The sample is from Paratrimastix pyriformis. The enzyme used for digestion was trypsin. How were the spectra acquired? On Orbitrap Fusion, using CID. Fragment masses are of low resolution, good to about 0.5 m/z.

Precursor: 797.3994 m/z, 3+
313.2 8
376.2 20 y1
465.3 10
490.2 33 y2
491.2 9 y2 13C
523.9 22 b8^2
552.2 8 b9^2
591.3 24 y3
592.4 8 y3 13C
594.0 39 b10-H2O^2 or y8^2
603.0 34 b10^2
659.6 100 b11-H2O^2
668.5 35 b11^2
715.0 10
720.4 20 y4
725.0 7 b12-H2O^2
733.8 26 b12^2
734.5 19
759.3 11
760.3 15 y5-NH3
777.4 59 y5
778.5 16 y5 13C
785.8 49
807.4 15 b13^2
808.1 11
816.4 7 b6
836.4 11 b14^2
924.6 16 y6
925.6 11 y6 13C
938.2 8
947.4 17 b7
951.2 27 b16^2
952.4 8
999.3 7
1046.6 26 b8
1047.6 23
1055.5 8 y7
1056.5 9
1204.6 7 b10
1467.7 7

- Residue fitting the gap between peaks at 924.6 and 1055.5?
  A gap of 130.9 fits methionine (M), residue mass 131.0.

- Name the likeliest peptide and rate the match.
  [TMT6plex]-DAEGLTMVGTMMFGETNK[TMT6plex]
Confidence: near certain, 99%

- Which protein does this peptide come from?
  Cation-chloride cotransporter (PAPYR_3333, A0ABQ8US18), residues 624 to 641.

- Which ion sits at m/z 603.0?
  The signal at m/z 603.0 is annotated b10^2: the first 10 residues (DAEGLTMVGT), charge 2+.

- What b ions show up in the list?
  b6, b7, b8, b9, b10, b11, b12, b13, b14 and b16.